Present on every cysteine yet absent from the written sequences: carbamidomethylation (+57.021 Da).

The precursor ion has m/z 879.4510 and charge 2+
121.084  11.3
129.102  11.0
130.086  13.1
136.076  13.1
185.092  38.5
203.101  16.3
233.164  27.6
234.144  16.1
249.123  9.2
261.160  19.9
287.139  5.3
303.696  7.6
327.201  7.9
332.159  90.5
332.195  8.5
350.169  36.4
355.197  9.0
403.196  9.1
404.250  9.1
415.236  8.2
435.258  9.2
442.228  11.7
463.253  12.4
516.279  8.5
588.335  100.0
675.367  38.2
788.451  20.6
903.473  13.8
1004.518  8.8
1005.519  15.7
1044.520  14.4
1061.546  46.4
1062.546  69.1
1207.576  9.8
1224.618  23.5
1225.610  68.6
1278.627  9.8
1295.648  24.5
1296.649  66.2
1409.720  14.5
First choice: TTFIAYGTDLSPSGLSK (0.99)
Modifications: none | Calculated monoisotopic mass: 1756.8883 Da | Mass error: -0.5 ppm | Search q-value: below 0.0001 | Neutral mass: 1756.887 Da | Residues the ladder does not order: P12-S13, G14-L15, S16-K17
Marked peaks: 234.144: y2; 404.250: y4; 588.335: y6; 675.367: y7; 788.451: y8; 903.473: y9; 1004.518: y10; 1061.546: y11; 1224.618: y12; 1295.648: y13; 203.101: b2; 350.169: b3; 463.253: b4; 129.102: y1-18; 130.086: y1-17; 1044.520: y11-17; 1207.576: y12-17; 1278.627: y13-17; 185.092: b2-18; 332.159: b3-18; 516.279: b5-18; 435.258: a4; 233.164: internal-FI-28; 249.123: internal-TF; 261.160: internal-FI; 332.195: internal-FIA; 355.197: internal-PSGL; 442.228: internal-PSGLS; 136.076: imm Y

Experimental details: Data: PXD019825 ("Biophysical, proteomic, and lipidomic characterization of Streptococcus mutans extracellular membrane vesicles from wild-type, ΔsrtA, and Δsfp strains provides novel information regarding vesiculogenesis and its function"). The biological source of the sample is Streptococcus mutans serotype C. The enzyme used for digestion was trypsin. Acquisition was done on Q Exactive HF.